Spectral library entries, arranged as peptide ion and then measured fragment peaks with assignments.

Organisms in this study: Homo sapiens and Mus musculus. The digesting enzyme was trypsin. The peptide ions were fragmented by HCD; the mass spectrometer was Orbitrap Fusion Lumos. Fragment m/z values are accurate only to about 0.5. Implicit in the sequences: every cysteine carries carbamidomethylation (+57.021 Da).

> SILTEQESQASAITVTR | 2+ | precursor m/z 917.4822
```text
147.25 [9]
173.31 [30] a(2)
175.17 [16] y(1)
201.25 [60] b(2)
215.04 [11]
217.13 [9]
226.29 [16]
243.11 [10]
258.31 [13]
262.12 [11]
276.25 [25] y(2)
303.23 [12]
314.26 [25] b(3)
326.03 [14]
344.10 [16]
359.32 [13]
369.07 [12]
375.10 [20] y(3)
382.08 [10]
397.42 [17] b(4)-H2O
411.08 [9]
413.13 [9]
415.27 [16] b(4)
429.22 [9]
456.37 [11]
472.21 [9]
476.35 [100] y(4)
477.32 [13] y(4) isotope
488.62 [9]
510.00 [15]
512.29 [9]
513.52 [14]
515.95 [12]
521.53 [9]
524.31 [10]
526.34 [34] b(5)-H2O
532.42 [11]
541.49 [9]
589.23 [22] y(5)
590.04 [11] y(5) isotope
601.32 [12]
603.79 [10]
631.41 [9]
636.74 [8]
639.49 [11]
646.12 [15] y(12)++
654.16 [16]
660.27 [15] y(6)
661.23 [11]
679.63 [11]
688.54 [9]
689.50 [9]
695.85 [11]
698.98 [10]
702.15 [9]
703.77 [9]
728.20 [12]
747.40 [50] y(7)
801.57 [12] b(7)
818.42 [27] y(8)
1033.79 [16] y(10)
1162.70 [18] y(11)
1290.71 [17] y(12)
1291.80 [13] y(12) isotope
```
Est. probability: 0.99